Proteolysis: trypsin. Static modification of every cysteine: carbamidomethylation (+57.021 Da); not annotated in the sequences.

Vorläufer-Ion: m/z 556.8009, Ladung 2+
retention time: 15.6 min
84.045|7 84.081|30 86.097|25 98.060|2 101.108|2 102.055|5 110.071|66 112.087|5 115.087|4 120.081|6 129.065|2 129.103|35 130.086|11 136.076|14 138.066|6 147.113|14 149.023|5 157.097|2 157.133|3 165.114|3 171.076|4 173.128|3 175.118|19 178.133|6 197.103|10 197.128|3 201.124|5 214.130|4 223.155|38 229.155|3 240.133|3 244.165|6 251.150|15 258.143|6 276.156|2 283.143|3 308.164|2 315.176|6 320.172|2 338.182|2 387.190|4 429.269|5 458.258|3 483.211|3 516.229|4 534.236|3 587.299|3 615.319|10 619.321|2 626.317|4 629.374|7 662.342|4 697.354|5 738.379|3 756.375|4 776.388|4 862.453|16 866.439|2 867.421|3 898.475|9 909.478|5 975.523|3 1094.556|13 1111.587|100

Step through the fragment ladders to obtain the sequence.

The precursor sits at m/z 556.8009 with charge 2+, so the neutral mass is 1111.587 Da.

y ions: C-terminus first, starting mass water plus a proton (19.018):
y1 147.113: +128.095 = K
y2 276.156: +129.043 = E
y4 534.236: +258.080 = possibly E + E
y5 662.342: +128.106 = K
y7 862.453: +200.111 = a mass that would fit L/I + S, or T + V
Gap between the last y ion and the whole peptide (MH+): 250.14 = a mass that would fit H + L/I

The b series goes from the N-terminus, and its starting value is a proton (1.007):
b2 251.150: +250.143 = a mass that would fit H + L/I
b3 338.182: +87.032 = S

Across the two ladders, b 338.182 to the complement of y 662.342: 113.08 = L/I

That gives <gap 250.143>SLK<gap 258.080>EK; these steps do not settle the rest. Any L could be I.

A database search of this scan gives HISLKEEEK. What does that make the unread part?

The gap of 250.143 is HI, calculated 250.143.
The gap of 258.080 is EE, calculated 258.085.
The whole peptide comes to 1111.587 Da, against 1111.587 measured.

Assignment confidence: 99%
Ions assigned:
147.113	y1+ +K
276.156	y2+ +E
534.236	y4+ +EE
662.342	y5+ +K
862.453	y7+ +SL
251.150	b2+ +HI
338.182	b3+ +S
129.103	y1-H2O+
130.086	y1-NH3+
258.143	y2-H2O+
387.190	y3-H2O+
516.229	y4-H2O+
320.172	b3-H2O+
223.155	a2+
458.258	int(SLKE)
84.045	imm E-H2O
84.081	imm K-NH3
86.097	imm L/I
101.108	imm K
102.055	imm E
110.071	imm H